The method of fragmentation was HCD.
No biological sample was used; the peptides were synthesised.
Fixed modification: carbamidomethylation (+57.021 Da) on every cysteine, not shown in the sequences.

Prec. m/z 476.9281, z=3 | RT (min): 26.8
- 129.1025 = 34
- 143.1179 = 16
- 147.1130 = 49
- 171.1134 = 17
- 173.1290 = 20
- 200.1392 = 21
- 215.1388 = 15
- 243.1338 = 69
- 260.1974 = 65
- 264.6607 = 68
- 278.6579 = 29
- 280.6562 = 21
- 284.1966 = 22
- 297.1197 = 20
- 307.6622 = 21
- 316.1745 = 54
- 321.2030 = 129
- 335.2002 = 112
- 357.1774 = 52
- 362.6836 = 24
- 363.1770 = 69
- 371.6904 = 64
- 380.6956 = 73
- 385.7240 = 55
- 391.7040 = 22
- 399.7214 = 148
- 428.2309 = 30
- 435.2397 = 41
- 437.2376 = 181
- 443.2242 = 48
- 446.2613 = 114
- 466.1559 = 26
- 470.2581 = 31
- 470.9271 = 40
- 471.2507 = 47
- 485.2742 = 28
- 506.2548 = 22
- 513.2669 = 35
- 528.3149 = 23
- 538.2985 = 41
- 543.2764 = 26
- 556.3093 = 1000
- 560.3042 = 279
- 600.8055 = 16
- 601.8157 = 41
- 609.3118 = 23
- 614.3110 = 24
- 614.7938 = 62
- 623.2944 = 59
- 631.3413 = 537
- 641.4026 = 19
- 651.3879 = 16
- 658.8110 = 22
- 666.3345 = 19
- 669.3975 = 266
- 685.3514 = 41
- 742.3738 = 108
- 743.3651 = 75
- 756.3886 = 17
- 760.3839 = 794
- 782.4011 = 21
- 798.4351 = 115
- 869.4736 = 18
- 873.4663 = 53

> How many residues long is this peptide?
14 residues in total.

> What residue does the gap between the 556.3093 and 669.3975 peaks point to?
A gap of 113.0882 fits leucine or isoleucine (L/I), residue mass 113.0841.

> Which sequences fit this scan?
1. AKDAGLIEANGELK | very strong

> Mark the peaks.
129.1025	y1-H2O
143.1179	internal-GL-CO
147.1130	y1
171.1134	internal-GL
200.1392	b2
215.1388	internal-IE-CO
243.1338	internal-IE
260.1974	y2
278.6579	b6^2+
280.6562	y5^2+
284.1966	internal-GLI
307.6622	y6-NH3^2+
316.1745	y6^2+
335.2002	b7^2+
357.1774	internal-DAGL
371.6904	y7-H2O^2+
380.6956	y7^2+
399.7214	b8^2+
428.2309	y8-H2O^2+
435.2397	b9^2+
437.2376	y8^2+
443.2242	b5
446.2613	y4
470.9271	precursor-H2O^3+
471.2507	precursor-NH3^3+
528.3149	a6
538.2985	b6-H2O
543.2764	y5-NH3
556.3093	b6
560.3042	y5
614.3110	y6-NH3
631.3413	y6
641.4026	a7
651.3879	b7-H2O
669.3975	b7
742.3738	y7-H2O
760.3839	y7
798.4351	b8
869.4736	b9
873.4663	y8

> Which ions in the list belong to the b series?
b2, b5, b6, b7, b8 and b9.

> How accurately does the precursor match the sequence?
The m/z should be 476.9279 in theory, so the error is +0.3 ppm.

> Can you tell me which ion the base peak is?
You are looking at b6 at m/z 556.3093, which corresponds to the first 6 residues (AKDAGL), charge 1+.

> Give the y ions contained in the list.
y1, y2, y4, y5, y6, y7 and y8.